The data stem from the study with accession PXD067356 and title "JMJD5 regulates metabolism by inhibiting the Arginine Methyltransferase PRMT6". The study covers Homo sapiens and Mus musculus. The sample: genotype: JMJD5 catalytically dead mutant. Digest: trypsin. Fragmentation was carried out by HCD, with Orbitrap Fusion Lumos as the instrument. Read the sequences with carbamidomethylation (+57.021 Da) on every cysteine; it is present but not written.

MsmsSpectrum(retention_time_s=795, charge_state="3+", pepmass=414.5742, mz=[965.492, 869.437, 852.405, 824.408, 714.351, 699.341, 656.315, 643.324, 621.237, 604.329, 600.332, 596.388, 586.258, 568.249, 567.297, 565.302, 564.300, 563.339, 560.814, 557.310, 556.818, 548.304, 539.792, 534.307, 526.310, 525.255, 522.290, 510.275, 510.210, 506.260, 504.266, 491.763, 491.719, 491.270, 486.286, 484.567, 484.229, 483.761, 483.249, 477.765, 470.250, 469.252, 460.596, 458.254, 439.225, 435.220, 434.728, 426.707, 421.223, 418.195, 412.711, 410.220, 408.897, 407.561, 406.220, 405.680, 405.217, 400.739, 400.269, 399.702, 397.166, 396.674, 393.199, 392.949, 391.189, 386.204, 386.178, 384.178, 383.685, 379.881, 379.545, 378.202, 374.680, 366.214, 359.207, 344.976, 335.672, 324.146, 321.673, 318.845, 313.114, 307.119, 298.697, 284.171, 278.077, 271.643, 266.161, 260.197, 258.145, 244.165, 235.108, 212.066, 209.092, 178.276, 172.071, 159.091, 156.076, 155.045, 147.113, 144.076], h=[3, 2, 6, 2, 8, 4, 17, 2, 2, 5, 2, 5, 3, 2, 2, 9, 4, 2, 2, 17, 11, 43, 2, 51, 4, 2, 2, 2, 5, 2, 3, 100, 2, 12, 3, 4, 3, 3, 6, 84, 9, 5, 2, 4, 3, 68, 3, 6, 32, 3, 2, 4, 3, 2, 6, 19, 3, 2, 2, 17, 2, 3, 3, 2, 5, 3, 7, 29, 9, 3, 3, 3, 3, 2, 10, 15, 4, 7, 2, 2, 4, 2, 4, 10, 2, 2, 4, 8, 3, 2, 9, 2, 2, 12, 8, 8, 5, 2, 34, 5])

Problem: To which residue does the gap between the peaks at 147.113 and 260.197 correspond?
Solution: A residue mass of 113.084, that of leucine or isoleucine (L/I), matches the observed gap of 113.084.

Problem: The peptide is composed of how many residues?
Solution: It contains 10 residues.

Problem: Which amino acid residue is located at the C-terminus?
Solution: K, lysine.

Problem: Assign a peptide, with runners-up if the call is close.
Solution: NRDRQQAILK 99%

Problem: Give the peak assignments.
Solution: 147.113 (y1) | 260.197 (y2) | 486.286 (y8(2+)) | 386.178 (b3) | 271.643 (b4(2+)) | 335.672 (b5(2+)) | 399.702 (b6(2+)) | 869.437 (b7) | 435.220 (b7(2+)) | 491.763 (b8(2+)) | 548.304 (b9(2+)) | 525.255 (b4-NH3) | 391.189 (b6-NH3(2+)) | 852.405 (b7-NH3) | 426.707 (b7-NH3(2+)) | 965.492 (b8-NH3) | 483.249 (b8-NH3(2+)) | 539.792 (b9-NH3(2+)) | 408.897 (prec-NH3(3+))

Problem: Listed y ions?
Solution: y1, y2 and y8.

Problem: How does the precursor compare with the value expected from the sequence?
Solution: Calculated m/z: 414.5739; error: +0.6 ppm.

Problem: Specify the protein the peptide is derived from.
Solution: Coiled-coil domain-containing protein 66 (CCDC66, A2RUB6, Homo sapiens), residues 904 to 913 (not unique: other genes encoding it, 1).

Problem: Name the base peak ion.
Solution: The signal at m/z 491.763 corresponds to b8(2+), namely the first 8 residues (NRDRQQAI), charge 2+.